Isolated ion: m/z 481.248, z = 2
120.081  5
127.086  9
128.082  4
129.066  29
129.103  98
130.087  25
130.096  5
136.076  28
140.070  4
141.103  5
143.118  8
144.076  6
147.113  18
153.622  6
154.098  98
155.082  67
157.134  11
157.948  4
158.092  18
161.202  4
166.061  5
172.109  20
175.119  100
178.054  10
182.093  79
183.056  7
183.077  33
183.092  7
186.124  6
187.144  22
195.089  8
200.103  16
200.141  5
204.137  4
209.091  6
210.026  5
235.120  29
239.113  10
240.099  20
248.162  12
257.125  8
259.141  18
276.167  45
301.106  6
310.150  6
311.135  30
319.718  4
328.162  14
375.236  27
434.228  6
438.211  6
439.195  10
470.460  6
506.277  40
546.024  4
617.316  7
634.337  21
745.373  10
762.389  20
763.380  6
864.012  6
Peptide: QAQQMVTR (near certain, 99%)
Formula: C38H68N14O13S | Theoretical neutral mass: 960.4811 Da | Share of listed intensity explained: 45% | Bond coverage: 6 of 7 | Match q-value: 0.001 | Measured neutral mass: 960.481 Da
Peak annotations:
ion	m/z
y1	175.119
y2	276.167
y3	375.236
y4	506.277
y5	634.337
y6	762.389
b2	200.103
b3	328.162
y1-17	158.092
y2-17	259.141
y6-17	745.373
b2-18	182.093
b2-17	183.077
b3-18	310.150
b3-17	311.135
b4-18	438.211
b4-17	439.195
a2	172.109
QQ internal	257.125

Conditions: The study covers Aeromonas bestiarum and Aeromonas rivuli. The sample: strain: DSM 13956; material: culture supernatant (secretome); medium: M9 minimal medium with amorphous chitin 0.5 g/L. The proteins had been digested by trypsin. The fragmentation method was HCD, and the measurements were made on Q Exactive HF.